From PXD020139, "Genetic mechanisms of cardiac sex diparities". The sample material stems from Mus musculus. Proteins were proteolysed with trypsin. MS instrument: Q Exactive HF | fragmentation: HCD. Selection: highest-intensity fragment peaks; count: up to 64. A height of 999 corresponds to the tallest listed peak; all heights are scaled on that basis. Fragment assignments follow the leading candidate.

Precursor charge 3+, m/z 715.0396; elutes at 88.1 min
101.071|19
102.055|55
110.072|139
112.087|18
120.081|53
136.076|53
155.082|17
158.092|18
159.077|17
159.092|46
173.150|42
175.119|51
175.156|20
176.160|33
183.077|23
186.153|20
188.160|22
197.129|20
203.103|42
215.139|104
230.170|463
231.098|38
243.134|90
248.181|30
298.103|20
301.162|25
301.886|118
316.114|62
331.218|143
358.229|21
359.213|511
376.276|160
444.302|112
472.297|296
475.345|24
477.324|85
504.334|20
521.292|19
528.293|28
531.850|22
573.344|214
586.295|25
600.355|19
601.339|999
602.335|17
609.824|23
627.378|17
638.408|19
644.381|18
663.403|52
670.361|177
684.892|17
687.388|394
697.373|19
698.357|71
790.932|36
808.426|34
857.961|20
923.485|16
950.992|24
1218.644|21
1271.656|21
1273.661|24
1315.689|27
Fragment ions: 230.170 -> whole tag, 376.276 -> y1, 215.139 -> a2, 243.134 -> b2, 477.324 -> y2, 102.055 -> immonium E, 663.403 -> y3, 159.092 -> immonium W, 808.426 -> y12(2+), 1315.689 -> y9, 950.992 -> y15(2+), 609.824 -> y8(2+), 1218.644 -> y8, 857.961 -> y13(2+), 112.087 -> immonium R-17, 923.485 -> y5
Best candidate: LEADVSGRPPPTMEWTK(tmt) (90%)
PTMs: a TMT 6/10/11-plex tag on K17
Bond coverage: 9 of 16
Protein: Titin (Ttn, A2ASS6)
Location: 23270-23286
Protein's organism: Mus musculus
Observed mass: 2142.097 Da
Stretches of unproven order: L1-E2, A3-D4, S6-R8, P10-T12, M13-E14